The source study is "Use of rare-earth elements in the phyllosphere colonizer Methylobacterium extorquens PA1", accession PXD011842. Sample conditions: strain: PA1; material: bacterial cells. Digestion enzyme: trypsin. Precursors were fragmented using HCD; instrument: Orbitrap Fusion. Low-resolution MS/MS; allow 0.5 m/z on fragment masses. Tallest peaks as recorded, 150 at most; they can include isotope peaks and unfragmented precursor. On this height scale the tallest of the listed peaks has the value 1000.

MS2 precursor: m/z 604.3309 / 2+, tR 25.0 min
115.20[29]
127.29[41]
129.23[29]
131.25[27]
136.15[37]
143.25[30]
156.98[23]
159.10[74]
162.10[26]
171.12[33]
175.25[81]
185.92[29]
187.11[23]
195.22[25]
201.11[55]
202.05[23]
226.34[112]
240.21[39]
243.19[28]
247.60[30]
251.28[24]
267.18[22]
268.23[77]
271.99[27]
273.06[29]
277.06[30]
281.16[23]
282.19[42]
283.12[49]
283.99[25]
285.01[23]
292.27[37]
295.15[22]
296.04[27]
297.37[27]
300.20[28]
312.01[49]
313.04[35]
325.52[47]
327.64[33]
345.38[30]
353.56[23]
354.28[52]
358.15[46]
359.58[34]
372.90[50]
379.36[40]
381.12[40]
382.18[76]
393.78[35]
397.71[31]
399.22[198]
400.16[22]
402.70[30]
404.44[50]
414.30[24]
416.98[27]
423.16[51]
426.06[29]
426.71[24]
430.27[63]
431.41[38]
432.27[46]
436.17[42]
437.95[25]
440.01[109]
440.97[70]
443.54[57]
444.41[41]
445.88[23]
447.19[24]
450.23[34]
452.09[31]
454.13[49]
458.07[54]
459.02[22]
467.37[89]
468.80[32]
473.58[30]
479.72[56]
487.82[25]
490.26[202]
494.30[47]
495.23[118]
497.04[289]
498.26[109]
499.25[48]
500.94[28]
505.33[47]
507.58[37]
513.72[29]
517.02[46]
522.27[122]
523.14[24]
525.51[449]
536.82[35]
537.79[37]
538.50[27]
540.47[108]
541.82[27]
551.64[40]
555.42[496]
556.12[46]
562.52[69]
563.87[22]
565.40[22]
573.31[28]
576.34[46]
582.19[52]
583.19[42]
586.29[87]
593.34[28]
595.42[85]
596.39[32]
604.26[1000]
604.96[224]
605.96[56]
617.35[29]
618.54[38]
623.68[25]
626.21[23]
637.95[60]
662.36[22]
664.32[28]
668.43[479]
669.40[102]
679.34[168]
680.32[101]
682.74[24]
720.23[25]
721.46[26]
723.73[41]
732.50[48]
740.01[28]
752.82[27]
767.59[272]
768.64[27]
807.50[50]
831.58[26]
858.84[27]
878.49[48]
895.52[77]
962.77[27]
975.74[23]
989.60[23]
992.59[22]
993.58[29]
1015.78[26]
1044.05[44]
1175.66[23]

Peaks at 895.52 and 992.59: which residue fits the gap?
Gap of 97.07 observed, consistent with residue mass 97.05 for proline (P).

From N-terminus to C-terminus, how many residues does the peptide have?
It has 12 residues.

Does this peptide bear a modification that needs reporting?
No, nothing to report.

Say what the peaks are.
175.25 [y1 +R], 312.01 [y2 +H], 399.22 [y3 +S], 555.42 [y5 +GV], 668.43 [y6 +L], 767.59 [y7 +V], 895.52 [y8 +Q], 992.59 [y9 +P], 497.04 [y9²⁺], 525.51 [y10²⁺ +G], 159.10 [b2 +SA], 540.47 [b6], 382.18 [y3-NH3], 423.16 [b5-H2O], 522.27 [b6-H2O], 131.25 [a2], 595.42 [parent-H2O²⁺], 400.16 [y3 isotope], 523.14 [b6-H2O isotope], 669.40 [y6 isotope], 768.64 [y7 isotope]

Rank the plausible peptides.
SAGPQVLGVSHR
Confidence: 0.99